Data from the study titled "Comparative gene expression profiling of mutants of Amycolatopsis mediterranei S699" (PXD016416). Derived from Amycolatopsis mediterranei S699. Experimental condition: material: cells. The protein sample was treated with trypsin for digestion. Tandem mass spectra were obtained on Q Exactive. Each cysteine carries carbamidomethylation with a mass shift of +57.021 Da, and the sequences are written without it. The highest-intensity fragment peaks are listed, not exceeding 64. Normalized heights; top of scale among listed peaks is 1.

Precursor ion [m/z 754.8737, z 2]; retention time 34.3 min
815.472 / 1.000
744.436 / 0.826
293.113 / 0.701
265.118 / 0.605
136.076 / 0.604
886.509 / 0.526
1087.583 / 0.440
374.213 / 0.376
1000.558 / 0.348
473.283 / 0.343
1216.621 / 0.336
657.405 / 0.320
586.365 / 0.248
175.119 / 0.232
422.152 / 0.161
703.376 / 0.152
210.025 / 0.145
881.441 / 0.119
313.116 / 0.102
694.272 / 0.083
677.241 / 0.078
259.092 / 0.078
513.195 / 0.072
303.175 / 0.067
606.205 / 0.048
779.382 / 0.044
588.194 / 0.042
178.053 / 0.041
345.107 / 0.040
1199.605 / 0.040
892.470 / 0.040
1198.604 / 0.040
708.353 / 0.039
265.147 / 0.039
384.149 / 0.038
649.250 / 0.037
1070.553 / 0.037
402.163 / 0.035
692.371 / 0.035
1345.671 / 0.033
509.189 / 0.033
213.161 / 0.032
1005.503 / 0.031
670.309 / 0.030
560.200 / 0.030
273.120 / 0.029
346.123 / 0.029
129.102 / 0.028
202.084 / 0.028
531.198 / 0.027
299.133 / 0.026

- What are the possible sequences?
  YEESNAASAIVAQR
P(correct): 0.99

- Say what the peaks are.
  136.076 imm Y; 175.119 y1; 213.161 int(IV); 259.092 int(EE); 265.118 a2; 273.120 int(SNA); 293.113 b2; 303.175 y2; 346.123 int(EES); 374.213 y3; 402.163 int(ESNA); 422.152 b3; 473.283 y4; 509.189 b4; 586.365 y5; 606.205 b5-17; 657.405 y6; 677.241 b6-17; 694.272 b6; 744.436 y7; 815.472 y8; 886.509 y9; 1000.558 y10; 1070.553 y11-17; 1087.583 y11; 1198.604 y12-18; 1199.605 y12-17; 1216.621 y12; 1345.671 y13

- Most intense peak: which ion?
  Ion y8 is the peak at m/z 815.472: the last 8 residues (ASAIVAQR), charge 1+.

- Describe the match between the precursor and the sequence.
  The calculated m/z is 754.8706, so the error is +4.1 ppm.

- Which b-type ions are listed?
  b2, b3, b4 and b6.